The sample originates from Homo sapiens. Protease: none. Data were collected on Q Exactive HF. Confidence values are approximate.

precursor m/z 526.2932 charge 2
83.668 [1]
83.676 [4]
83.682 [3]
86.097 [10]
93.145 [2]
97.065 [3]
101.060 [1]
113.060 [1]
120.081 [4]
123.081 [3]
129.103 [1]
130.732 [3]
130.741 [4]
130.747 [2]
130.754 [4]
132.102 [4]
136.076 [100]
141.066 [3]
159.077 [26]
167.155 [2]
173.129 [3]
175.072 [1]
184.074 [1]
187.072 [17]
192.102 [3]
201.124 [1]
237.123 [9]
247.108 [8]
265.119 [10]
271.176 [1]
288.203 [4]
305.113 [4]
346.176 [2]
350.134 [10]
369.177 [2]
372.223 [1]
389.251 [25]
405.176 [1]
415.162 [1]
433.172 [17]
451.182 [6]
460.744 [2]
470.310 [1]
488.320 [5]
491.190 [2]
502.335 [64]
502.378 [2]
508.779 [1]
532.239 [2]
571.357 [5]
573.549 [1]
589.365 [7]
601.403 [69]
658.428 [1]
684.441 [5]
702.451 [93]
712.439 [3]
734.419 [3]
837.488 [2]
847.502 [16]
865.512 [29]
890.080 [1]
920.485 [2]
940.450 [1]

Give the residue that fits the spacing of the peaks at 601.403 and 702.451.
Subtraction gives 101.048, which matches the residue mass of threonine (T) (101.048).

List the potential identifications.
DAYTVLTRI
How sure: very high

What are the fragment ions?
86.097	immonium L/I
132.102	y_1
136.076	immonium Y
159.077	a_2
173.129	int. TV-CO
187.072	b_2
201.124	int. TV
237.123	int. YT-CO
247.108	int. YT-H2O
265.119	int. YT
271.176	y_2-NH3
288.203	y_2
350.134	b_3
372.223	y_3-NH3
389.251	y_3
433.172	b_4-H2O
451.182	b_4
460.744	b_8++
470.310	int. VLTR
502.335	y_4
532.239	b_5-H2O
601.403	y_5
684.441	y_6-H2O
702.451	y_6
847.502	y_7-H2O
865.512	y_7
920.485	b_8

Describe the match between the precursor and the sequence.
Taking 526.2928 as the calculated m/z, the error equals +0.8 ppm.

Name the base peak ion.
m/z 136.076 corresponds to immonium Y, i.e. the immonium ion of tyrosine.

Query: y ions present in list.
y1, y2, y3, y4, y5, y6 and y7.